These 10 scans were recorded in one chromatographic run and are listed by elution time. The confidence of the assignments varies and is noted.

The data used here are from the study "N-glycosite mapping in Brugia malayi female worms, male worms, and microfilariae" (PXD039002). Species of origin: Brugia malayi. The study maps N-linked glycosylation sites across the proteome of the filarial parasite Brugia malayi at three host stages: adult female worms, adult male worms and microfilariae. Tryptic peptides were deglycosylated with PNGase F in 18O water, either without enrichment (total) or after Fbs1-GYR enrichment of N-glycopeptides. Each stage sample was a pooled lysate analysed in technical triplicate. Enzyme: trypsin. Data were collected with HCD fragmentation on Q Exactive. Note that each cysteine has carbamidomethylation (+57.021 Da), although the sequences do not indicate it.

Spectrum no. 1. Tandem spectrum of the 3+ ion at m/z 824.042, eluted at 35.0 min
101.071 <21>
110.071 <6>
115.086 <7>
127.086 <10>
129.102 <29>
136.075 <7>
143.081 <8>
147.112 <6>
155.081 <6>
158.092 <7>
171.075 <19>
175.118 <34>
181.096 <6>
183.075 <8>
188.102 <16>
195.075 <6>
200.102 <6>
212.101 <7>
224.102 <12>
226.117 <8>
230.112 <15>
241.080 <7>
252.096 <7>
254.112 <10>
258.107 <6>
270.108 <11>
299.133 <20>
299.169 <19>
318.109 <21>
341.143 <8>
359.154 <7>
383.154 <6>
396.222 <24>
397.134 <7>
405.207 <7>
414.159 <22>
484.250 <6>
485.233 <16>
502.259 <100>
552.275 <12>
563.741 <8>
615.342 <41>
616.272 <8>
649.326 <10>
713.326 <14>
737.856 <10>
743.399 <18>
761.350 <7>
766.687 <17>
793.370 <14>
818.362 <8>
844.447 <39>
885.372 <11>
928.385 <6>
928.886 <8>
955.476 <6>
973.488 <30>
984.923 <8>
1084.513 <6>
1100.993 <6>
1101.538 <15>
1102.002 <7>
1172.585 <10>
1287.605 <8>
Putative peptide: DGPP[+15.9949]GKP[+15.9949]GM[+15.9949]P[+15.9949]GQDAQETQLPTER
Estimated confidence: 0.65
Close rivals: none
Matched peaks: {"175.118": "y(1)", "405.207": "y(3)", "502.259": "y(4)", "615.342": "y(5)", "743.399": "y(6)", "844.447": "y(7)", "973.488": "y(8)", "1101.538": "y(9)", "1172.585": "y(10)", "1287.605": "y(11)", "793.370": "y(14)(2+)", "1100.993": "y(20)(2+)", "766.687": "y(21)(3+)", "270.108": "b(3)", "383.154": "b(4)", "885.372": "b(9)", "928.385": "b(18)(2+)", "984.923": "b(19)(2+)", "158.092": "y(1)-NH3", "484.250": "y(4)-H2O", "485.233": "y(4)-NH3", "299.169": "y(5)-H2O(2+)", "955.476": "y(8)-H2O", "1084.513": "y(9)-NH3", "252.096": "b(3)-H2O", "818.362": "parent-NH3(3+)", "127.086": "int GP-CO", "143.081": "int P[+15.9949]G-CO", "155.081": "int GP", "171.075": "int P[+15.9949]G", "200.102": "int AQ", "212.101": "int TQ-H2O", "230.112": "int TQ", "258.107": "int QE", "299.133": "int P[+15.9949]GQ", "318.109": "int P[+15.9949]GM[+15.9949]", "341.143": "int QET-H2O", "359.154": "int QET", "396.222": "int PP[+15.9949]GK", "414.159": "int P[+15.9949]GQD", "616.272": "int P[+15.9949]GKP[+15.9949]GM[+15.9949]", "101.071": "imm(Q)", "928.886": "b(18)(2+) isotope"}

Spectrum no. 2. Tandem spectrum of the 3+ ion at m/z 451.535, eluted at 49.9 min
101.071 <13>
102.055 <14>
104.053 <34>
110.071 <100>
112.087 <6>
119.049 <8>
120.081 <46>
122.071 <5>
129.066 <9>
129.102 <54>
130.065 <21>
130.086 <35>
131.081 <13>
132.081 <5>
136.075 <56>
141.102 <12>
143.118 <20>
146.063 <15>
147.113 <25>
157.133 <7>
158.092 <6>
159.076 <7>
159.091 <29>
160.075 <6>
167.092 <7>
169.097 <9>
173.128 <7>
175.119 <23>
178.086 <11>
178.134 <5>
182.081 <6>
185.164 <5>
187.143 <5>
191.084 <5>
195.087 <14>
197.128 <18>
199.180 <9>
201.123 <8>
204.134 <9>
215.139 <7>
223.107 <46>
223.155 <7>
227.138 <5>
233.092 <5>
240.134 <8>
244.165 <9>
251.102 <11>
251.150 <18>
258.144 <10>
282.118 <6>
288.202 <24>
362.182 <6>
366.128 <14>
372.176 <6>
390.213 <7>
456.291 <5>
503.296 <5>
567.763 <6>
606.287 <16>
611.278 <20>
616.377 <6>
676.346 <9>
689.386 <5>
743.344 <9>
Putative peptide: MSYDLHGSWEK
Estimated confidence: 0.99
Close rivals: none
Matched intensity: 57% | Cleavages seen: 5 of 10 | Termini: one end was not made by the enzyme | Residues whose order the peaks leave open: Y3-L5, G7-E10
Matched peaks: {"147.113": "y(1)", "606.287": "y(5)", "743.344": "y(6)", "372.176": "y(6)(2+)", "567.763": "y(9)(2+)", "611.278": "y(10)(2+)", "129.102": "y(1)-H2O", "130.086": "y(1)-NH3", "258.144": "y(2)-H2O", "223.107": "y(3)-NH3(2+)", "191.084": "a(2)", "167.092": "int HG-CO", "195.087": "int HG", "223.155": "int LH-CO", "233.092": "int SY-H2O", "251.102": "int SY", "251.150": "int LH", "282.118": "int HGS", "366.128": "int SYD", "102.055": "imm(E)", "104.053": "imm(M)", "110.071": "imm(H)", "136.075": "imm(Y)", "159.091": "imm(W)"}

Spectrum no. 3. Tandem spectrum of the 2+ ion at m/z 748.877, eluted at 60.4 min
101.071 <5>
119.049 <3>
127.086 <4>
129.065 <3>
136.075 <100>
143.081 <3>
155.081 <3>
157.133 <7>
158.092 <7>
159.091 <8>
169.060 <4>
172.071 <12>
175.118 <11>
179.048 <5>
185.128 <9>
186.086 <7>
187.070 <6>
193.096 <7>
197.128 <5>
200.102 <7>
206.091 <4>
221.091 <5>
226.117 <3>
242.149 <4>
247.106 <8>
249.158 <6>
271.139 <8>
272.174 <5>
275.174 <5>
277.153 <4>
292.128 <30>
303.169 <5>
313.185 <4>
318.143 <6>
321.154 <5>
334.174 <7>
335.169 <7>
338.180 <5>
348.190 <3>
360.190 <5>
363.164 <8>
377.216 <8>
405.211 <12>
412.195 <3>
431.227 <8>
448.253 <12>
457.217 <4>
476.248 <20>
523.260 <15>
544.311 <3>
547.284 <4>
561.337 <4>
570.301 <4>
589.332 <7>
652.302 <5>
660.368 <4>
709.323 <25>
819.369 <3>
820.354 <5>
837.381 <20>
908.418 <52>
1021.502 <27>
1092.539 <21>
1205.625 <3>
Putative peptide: AGYLAIAQGEGQYR
Estimated confidence: 0.99
Close rivals: none
Matched intensity: 78% | Cleavages seen: 11 of 13 | Termini: one end was not made by the enzyme | Residues whose order the peaks leave open: A1-G2, G11-Q12
Matched peaks: {"175.118": "y(1)", "338.180": "y(2)", "523.260": "y(4)", "652.302": "y(5)", "709.323": "y(6)", "837.381": "y(7)", "908.418": "y(8)", "1021.502": "y(9)", "1092.539": "y(10)", "1205.625": "y(11)", "129.065": "b(2)", "292.128": "b(3)", "405.211": "b(4)", "476.248": "b(5)", "589.332": "b(6)", "660.368": "b(7)", "158.092": "y(1)-NH3", "321.154": "y(2)-NH3", "819.369": "y(7)-H2O", "820.354": "y(7)-NH3", "101.071": "a(2)", "377.216": "a(4)", "448.253": "a(5)", "561.337": "a(6)", "157.133": "int LA-CO", "169.060": "int GE-H2O", "185.128": "int LA", "186.086": "int QG", "187.070": "int GE", "193.096": "int GY-CO", "200.102": "int AQ", "221.091": "int GY", "249.158": "int YL-CO", "277.153": "int YL", "313.185": "int IAQ", "334.174": "int GYL", "348.190": "int YLA", "136.075": "imm(Y)"}

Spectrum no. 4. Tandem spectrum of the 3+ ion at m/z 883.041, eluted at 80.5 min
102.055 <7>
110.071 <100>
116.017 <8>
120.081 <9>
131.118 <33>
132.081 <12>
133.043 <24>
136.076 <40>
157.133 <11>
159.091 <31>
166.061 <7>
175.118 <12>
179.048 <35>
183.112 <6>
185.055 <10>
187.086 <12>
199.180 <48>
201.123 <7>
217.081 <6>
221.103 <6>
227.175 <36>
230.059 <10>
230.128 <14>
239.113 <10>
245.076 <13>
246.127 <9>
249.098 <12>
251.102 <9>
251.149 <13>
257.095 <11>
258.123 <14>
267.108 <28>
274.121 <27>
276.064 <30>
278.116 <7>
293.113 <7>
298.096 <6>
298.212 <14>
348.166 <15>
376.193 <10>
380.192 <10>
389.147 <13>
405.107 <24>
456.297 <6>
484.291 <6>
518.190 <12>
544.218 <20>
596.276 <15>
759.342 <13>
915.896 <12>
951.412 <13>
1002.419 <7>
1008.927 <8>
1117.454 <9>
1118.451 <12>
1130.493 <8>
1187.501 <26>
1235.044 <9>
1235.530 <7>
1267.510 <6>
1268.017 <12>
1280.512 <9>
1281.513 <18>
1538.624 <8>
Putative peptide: ICDELDAPSHCTADYEIIHEVC
Estimated confidence: 0.90
Close rivals: none
Matched intensity: 42% | Cleavages seen: 10 of 21 | Termini: one end was not made by the enzyme | Residues whose order the peaks leave open: P8-I18, H19-E20
Matched peaks: {"179.048": "y(1)", "278.116": "y(2)", "544.218": "y(4)", "915.896": "y(15)(2+)", "951.412": "y(16)(2+)", "1008.927": "y(17)(2+)", "1187.501": "y(20)(2+)", "1267.510": "y(21)(2+)", "274.121": "b(2)", "389.147": "b(3)", "518.190": "b(4)", "1235.044": "b(21)(2+)", "1280.512": "b(11)-H2O", "246.127": "a(2)", "380.192": "int IHE", "405.107": "int CDE", "102.055": "imm(E)", "110.071": "imm(H)", "133.043": "imm(C(cam))", "136.076": "imm(Y)", "1268.017": "y(21)(2+) isotope"}

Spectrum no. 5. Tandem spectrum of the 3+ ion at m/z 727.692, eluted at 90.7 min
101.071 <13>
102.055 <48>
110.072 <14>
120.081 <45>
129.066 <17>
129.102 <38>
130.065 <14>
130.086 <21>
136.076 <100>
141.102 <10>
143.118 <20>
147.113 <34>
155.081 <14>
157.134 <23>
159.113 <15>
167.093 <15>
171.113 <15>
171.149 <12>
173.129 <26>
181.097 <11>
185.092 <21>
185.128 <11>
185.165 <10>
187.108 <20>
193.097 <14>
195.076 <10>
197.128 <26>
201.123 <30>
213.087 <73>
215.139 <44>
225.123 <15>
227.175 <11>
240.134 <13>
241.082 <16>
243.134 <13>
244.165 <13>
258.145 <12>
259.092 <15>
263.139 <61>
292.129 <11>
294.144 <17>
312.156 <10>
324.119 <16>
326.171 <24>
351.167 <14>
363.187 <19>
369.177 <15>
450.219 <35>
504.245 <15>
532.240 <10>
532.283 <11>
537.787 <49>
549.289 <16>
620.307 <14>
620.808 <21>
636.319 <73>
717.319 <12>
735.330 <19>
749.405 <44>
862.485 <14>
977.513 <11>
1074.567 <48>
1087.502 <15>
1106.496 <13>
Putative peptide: EISGYQGLEEPDLLSVSSEK at M+1
Estimated confidence: 0.99
Close rivals: none
Matched intensity: 69% | Cleavages seen: 11 of 19 | Residues whose order the peaks leave open: E1-I2, S3-G7, L8-E10, S18-E19
Matched peaks: {"147.113": "y(1)", "363.187": "y(3)", "450.219": "y(4)", "549.289": "y(5)", "636.319": "y(6)", "749.405": "y(7)", "862.485": "y(8)", "977.513": "y(9)", "1074.567": "y(10)", "537.787": "y(10)(2+)", "243.134": "b(2)", "735.330": "b(7)", "1106.496": "b(10)", "129.102": "y(1)-H2O", "130.086": "y(1)-NH3", "258.145": "y(2)-H2O", "225.123": "b(2)-H2O", "312.156": "b(3)-H2O", "369.177": "b(4)-H2O", "532.240": "b(5)-H2O", "717.319": "b(7)-H2O", "102.055": "a(1)", "215.139": "a(2)", "143.118": "int GL-CO", "159.113": "int SV-CO", "171.113": "int GL", "173.129": "int IS-CO", "185.092": "int PD-CO", "187.108": "int SV", "201.123": "int IS", "213.087": "int PD", "227.175": "int LL", "241.082": "int EE-H2O", "259.092": "int EE", "292.129": "int YQ", "326.171": "int PDL", "101.071": "imm(Q)", "136.076": "imm(Y)"}

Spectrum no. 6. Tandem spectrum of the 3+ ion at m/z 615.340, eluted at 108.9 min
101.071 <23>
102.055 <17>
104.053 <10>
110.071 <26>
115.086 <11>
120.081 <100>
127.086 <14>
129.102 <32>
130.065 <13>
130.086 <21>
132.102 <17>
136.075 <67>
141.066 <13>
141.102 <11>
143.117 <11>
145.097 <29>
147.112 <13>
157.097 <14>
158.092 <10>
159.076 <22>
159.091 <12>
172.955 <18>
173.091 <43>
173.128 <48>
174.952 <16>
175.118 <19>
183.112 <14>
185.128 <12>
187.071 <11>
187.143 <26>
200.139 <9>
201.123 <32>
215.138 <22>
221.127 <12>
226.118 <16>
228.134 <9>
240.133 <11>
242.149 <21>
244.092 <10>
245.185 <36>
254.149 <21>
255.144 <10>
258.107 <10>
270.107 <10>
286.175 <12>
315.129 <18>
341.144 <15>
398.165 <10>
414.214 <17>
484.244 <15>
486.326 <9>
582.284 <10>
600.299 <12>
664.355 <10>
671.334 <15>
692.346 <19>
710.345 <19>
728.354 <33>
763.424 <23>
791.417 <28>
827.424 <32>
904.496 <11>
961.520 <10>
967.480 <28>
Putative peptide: RPQYFVIGPNGEVLPR at M+2
Estimated confidence: 0.70
Close rivals: none
Matched peaks: {"175.118": "y(1)", "692.346": "b(5)", "791.417": "b(6)", "904.496": "b(7)", "961.520": "b(8)", "158.092": "y(1)-NH3", "255.144": "y(2)-NH3", "671.334": "b(12)-NH3(2+)", "664.355": "a(5)", "763.424": "a(6)", "398.165": "int PNGE", "101.071": "imm(Q)", "102.055": "imm(E)", "120.081": "imm(F)", "136.075": "imm(Y)"}

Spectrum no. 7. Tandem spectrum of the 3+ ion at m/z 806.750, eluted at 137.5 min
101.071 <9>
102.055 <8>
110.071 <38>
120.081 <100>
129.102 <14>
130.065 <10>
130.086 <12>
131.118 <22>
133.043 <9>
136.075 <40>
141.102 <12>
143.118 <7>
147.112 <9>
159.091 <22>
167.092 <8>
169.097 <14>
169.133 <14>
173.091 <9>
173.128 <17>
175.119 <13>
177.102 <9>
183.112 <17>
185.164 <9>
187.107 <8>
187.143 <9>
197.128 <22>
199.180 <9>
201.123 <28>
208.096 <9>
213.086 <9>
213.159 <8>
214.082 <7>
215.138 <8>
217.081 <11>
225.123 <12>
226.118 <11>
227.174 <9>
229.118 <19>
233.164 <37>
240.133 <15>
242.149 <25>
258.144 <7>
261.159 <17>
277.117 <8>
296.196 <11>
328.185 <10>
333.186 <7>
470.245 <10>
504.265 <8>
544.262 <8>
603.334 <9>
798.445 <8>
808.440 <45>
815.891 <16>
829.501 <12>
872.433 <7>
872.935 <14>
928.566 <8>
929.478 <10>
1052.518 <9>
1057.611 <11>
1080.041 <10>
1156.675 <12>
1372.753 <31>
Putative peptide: LFETALLSSGFSLEDPQLHASR
Estimated confidence: 0.90
Close rivals: none
Matched intensity: 33% | Cleavages seen: 7 of 21 | Termini: one end was not made by the enzyme | Residues whose order the peaks leave open: L1-F2, E3-L6, S8-D15, P16-L18, A20-S21
Matched peaks: {"175.119": "y(1)", "333.186": "y(3)", "470.245": "y(4)", "808.440": "y(7)", "815.891": "y(15)(2+)", "872.433": "y(16)(2+)", "261.159": "b(2)", "233.164": "a(2)", "101.071": "imm(Q)", "102.055": "imm(E)", "110.071": "imm(H)", "120.081": "imm(F)", "872.935": "y(16)(2+) isotope"}

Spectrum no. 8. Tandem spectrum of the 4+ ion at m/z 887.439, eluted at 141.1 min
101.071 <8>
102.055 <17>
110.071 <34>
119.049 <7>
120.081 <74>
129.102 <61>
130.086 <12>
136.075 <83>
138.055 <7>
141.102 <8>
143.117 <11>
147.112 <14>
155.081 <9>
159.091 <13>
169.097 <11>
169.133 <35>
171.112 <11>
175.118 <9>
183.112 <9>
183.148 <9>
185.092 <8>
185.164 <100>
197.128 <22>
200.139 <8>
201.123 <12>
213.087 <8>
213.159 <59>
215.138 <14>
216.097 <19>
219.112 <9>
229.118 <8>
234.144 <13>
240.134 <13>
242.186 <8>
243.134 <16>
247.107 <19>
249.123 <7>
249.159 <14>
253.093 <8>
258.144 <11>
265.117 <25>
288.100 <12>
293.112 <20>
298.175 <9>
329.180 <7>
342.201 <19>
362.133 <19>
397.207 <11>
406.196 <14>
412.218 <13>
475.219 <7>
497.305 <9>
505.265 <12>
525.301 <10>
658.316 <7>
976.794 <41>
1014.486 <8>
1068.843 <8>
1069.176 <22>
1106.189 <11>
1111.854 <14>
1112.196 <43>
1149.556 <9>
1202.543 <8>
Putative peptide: VLEYIPVTNLKPDTEEAEKEESIMENFYSK at M+1
Estimated confidence: 0.90
Close rivals: none
Matched intensity: 77% | Cleavages seen: 10 of 29 | Residues whose order the peaks leave open: P6-L10, K11-E25, N26-F27
Matched peaks: {"147.112": "y(1)", "234.144": "y(2)", "397.207": "y(3)", "658.316": "y(5)", "1202.543": "y(20)(2+)", "976.794": "y(25)(3+)", "1014.486": "y(26)(3+)", "1068.843": "y(27)(3+)", "1111.854": "y(28)(3+)", "1149.556": "y(29)(3+)", "213.159": "b(2)", "342.201": "b(3)", "505.265": "b(4)", "129.102": "y(1)-H2O", "130.086": "y(1)-NH3", "185.164": "a(2)", "169.133": "int PV-CO", "183.112": "int VT-H2O", "185.092": "int PD-CO", "197.128": "int PV", "201.123": "int VT", "213.087": "int PD", "215.138": "int LE-CO", "216.097": "int TN", "240.134": "int EK-H2O", "242.186": "int LK", "243.134": "int LE", "258.144": "int EK", "265.117": "int EY-CO", "293.112": "int EY", "298.175": "int PVT", "329.180": "int TNL", "406.196": "int LEY", "412.218": "int PVTN", "525.301": "int PVTNL", "102.055": "imm(E)", "120.081": "imm(F)", "136.075": "imm(Y)", "1069.176": "y(27)(3+) isotope", "1112.196": "y(28)(3+) isotope"}

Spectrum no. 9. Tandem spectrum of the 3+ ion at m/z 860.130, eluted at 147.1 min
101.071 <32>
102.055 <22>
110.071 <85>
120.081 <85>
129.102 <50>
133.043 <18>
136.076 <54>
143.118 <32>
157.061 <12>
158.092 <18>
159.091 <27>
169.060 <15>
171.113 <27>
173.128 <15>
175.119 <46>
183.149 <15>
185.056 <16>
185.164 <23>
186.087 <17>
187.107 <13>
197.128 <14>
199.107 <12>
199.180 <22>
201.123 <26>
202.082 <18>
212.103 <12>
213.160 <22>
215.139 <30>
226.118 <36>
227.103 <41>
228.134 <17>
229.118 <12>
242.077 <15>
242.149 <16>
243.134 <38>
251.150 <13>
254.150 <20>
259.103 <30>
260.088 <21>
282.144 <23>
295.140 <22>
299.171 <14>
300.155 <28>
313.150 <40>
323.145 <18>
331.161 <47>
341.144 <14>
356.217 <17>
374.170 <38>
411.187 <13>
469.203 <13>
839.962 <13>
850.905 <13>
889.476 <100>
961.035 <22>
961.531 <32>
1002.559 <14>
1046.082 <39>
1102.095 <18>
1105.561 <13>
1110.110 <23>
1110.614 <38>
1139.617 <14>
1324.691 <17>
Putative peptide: SN[+0.9840]GVQGIELLIQGQHIPEFIVER at M+1
Estimated confidence: 0.60
Close rivals: SNGVQ[+0.9840]GIELLIQGQHIPEFIVER at M+1 (confidence 0.20); SNGVQGIELLIQGQHIPEFIVER at M+2 (confidence 0.05)
Matched peaks (first sequence): {"175.119": "y(1)", "889.476": "y(7)", "1002.559": "y(8)", "1139.617": "y(9)", "1324.691": "y(11)", "839.962": "y(14)(2+)", "961.035": "y(16)(2+)", "1046.082": "y(18)(2+)", "1110.110": "y(19)(2+)", "260.088": "b(3)", "158.092": "y(1)-NH3", "185.056": "b(2)-H2O", "242.077": "b(3)-H2O", "341.144": "b(4)-H2O", "469.203": "b(5)-H2O", "282.144": "int GIE-H2O", "299.171": "int QGI", "300.155": "int GIE", "323.145": "int GQH", "356.217": "int IEL", "374.170": "int PEF", "101.071": "imm(Q)", "102.055": "imm(E)", "110.071": "imm(H)", "120.081": "imm(F)", "961.531": "y(16)(2+) isotope", "1110.614": "y(19)(2+) isotope"}

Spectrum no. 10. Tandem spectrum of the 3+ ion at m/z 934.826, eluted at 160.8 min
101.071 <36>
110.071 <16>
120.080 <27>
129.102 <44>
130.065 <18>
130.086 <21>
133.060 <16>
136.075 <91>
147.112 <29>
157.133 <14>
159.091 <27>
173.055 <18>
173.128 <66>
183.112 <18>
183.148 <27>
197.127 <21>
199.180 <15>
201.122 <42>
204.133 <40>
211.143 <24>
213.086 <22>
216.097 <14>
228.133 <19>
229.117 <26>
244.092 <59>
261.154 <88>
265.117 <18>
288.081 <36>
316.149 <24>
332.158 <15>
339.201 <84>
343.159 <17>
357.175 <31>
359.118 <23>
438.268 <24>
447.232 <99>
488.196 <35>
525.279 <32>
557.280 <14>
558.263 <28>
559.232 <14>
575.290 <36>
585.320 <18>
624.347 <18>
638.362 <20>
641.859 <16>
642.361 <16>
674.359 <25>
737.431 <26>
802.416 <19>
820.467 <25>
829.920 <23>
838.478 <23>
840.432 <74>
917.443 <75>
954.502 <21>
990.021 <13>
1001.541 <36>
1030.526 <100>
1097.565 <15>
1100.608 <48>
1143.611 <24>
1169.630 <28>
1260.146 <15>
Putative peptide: VPLQWITYVSIDGDAIIDQVQWGGK at M+1
Estimated confidence: 0.99
Close rivals: none
Matched intensity: 80% | Cleavages seen: 17 of 24 | Residues whose order the peaks leave open: V1-P2, L3-Q4, S10-A15
Matched peaks: {"147.112": "y(1)", "204.133": "y(2)", "261.154": "y(3)", "447.232": "y(4)", "575.290": "y(5)", "674.359": "y(6)", "802.416": "y(7)", "917.443": "y(8)", "1030.526": "y(9)", "1143.611": "y(10)", "197.127": "b(2)", "438.268": "b(4)", "624.347": "b(5)", "737.431": "b(6)", "838.478": "b(7)", "1001.541": "b(8)", "1100.608": "b(9)", "129.102": "y(1)-H2O", "130.086": "y(1)-NH3", "558.263": "y(5)-NH3", "820.467": "b(7)-H2O", "1169.630": "b(10)-H2O", "173.055": "int DG", "173.128": "int SI-CO", "183.112": "int SI-H2O", "183.148": "int PL-CO", "201.122": "int SI", "211.143": "int PL", "216.097": "int DQ-CO", "228.133": "int QV", "229.117": "int ID", "244.092": "int DQ", "265.117": "int TY", "288.081": "int DGD", "316.149": "int SID", "339.201": "int PLQ", "343.159": "int DQV", "357.175": "int IDQ", "359.118": "int DGDA", "525.279": "int PLQW", "638.362": "int PLQWI", "101.071": "imm(Q)", "136.075": "imm(Y)", "159.091": "imm(W)"}